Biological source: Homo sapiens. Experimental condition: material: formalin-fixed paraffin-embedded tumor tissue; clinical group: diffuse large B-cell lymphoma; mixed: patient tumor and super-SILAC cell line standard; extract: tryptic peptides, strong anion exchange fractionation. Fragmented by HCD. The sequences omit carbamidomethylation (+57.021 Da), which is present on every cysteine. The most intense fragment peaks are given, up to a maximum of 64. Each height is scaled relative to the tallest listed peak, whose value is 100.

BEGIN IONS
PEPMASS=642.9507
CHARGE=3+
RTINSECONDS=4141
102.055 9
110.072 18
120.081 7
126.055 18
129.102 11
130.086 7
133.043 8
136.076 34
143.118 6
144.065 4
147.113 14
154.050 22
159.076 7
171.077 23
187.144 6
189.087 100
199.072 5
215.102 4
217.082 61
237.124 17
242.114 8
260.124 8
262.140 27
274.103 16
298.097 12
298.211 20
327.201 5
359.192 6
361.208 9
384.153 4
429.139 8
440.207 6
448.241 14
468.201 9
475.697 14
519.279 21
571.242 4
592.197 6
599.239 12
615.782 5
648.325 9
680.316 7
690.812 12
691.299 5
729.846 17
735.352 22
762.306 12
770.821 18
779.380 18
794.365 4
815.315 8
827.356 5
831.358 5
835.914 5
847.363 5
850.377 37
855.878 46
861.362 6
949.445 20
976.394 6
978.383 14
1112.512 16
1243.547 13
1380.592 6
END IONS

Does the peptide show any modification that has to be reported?
Modifications to report: none.

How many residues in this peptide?
The peptide is 17 residues long.

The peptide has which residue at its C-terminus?
K, that is, lysine.

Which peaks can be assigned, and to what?
147.113,y1
262.140,y2
361.208,y3
448.241,y4
519.279,y5
648.325,y6
735.352,y7
850.377,y8
949.445,y9
1112.512,y10
1243.547,y11
690.812,y12++
770.821,y13++
827.356,y14++
855.878,y15++
217.082,b2
274.103,b3
815.315,b7
978.383,b8
129.102,y1-H2O
130.086,y1-NH3
762.306,y13-NH3++
847.363,y15-NH3++
199.072,b2-H2O
189.087,a2
159.076,int AS
215.102,int VD
298.097,int CH
429.139,int CHM
468.201,int GICH
592.197,int CHMY
102.055,imm. E
110.072,imm. H
133.043,imm. C(cam)
136.076,imm. Y

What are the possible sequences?
SEGICHMYVDSEASVDK
Probability: 99%

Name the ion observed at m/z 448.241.
m/z 448.241 is identified as y4, representing the last 4 residues (SVDK), charge 1+.

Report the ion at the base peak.
That's a2 at m/z 189.087, in other words the first 2 residues (SE), charge 1+, minus CO.

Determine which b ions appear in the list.
b2, b3, b7 and b8.